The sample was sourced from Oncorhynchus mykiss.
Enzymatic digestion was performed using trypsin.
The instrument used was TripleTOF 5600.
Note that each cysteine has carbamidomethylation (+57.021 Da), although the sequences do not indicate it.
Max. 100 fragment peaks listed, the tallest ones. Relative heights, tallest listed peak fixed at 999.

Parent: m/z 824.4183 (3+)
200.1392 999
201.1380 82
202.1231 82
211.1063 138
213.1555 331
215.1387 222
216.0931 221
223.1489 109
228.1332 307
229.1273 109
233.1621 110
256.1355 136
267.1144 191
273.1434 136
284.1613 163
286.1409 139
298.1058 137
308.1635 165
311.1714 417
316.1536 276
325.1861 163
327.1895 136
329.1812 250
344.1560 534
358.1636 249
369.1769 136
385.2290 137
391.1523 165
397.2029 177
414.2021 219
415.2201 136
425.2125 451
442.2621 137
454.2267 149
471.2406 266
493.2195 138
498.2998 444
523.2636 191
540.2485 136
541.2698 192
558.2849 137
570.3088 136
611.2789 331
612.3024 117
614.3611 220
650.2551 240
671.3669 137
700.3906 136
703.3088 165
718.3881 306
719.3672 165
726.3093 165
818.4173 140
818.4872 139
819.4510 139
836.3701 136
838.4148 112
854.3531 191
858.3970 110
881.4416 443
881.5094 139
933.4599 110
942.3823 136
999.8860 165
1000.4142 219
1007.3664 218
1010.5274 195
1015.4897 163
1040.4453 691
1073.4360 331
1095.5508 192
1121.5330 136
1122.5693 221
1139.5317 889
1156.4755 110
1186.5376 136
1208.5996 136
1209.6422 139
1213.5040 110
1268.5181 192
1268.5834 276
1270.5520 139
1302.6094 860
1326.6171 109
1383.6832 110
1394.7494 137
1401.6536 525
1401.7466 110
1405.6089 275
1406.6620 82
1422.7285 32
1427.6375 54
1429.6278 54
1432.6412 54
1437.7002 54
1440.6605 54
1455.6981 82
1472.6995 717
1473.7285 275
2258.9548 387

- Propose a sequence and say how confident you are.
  {"NITLSQQLTAVYEEYGYHITK": 0.99}

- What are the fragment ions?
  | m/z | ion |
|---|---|
| 200.1392 | a2 |
| 211.1063 | b2-NH3 |
| 228.1332 | b2 |
| 311.1714 | b3-H2O |
| 329.1812 | b3 |
| 344.1560 | internal SQQ |
| 442.2621 | b4 |
| 498.2998 | y4 |
| 700.3906 | y6-H2O |
| 718.3881 | y6 |
| 818.4173 | precursor-H2O+++ |
| 881.4416 | y7 |
| 1015.4897 | y17++ |
| 1121.5330 | y9-H2O |
| 1122.5693 | y19++ |
| 1139.5317 | y9 |
| 1302.6094 | y10 |
| 1401.6536 | y11 |
| 1455.6981 | y12-NH3 |
| 1472.6995 | y12 |

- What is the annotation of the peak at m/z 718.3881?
  Peak at m/z 718.3881, assigned y6: the last 6 residues (GYHITK), charge 1+.